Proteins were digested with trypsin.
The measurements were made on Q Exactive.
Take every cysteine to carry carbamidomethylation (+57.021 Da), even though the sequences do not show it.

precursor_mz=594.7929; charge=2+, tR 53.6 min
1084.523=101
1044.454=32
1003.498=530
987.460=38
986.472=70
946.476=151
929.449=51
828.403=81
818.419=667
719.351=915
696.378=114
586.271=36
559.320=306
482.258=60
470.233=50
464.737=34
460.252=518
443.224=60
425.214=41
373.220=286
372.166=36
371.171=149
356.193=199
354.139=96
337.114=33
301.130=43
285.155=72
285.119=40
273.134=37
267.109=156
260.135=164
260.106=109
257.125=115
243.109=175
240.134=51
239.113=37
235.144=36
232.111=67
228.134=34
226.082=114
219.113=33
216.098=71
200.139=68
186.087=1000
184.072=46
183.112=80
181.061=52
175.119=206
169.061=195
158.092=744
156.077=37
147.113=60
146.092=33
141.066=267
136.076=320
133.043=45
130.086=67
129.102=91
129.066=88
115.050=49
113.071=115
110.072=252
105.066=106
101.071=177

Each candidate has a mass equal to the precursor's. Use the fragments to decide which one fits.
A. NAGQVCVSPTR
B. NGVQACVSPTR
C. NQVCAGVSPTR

Option A. Matches (b and y ions) = 12 for A, 6 for B and 6 for C.

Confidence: confident
Identified fragments:
m/z 175.119: y1+
m/z 373.220: y3+
m/z 460.252: y4+
m/z 559.320: y5+
m/z 719.351: y6+
m/z 818.419: y7+
m/z 946.476: y8+
m/z 1003.498: y9+
m/z 186.087: b2+
m/z 243.109: b3+
m/z 371.171: b4+
m/z 470.233: b5+
m/z 356.193: y3-NH3+
m/z 443.224: y4-NH3+
m/z 929.449: y8-NH3+
m/z 464.737: y8-H2O++
m/z 986.472: y9-NH3+
m/z 169.061: b2-NH3+
m/z 226.082: b3-NH3+
m/z 354.139: b4-NH3+
m/z 158.092: a2+
m/z 129.066: internal-AG
m/z 200.139: internal-QV-CO
m/z 228.134: internal-QV
m/z 232.111: internal-VC-CO
m/z 257.125: internal-AGQ
m/z 260.106: internal-VC
m/z 285.155: internal-GQV
m/z 101.071: Q immonium
m/z 133.043: C(cam) immonium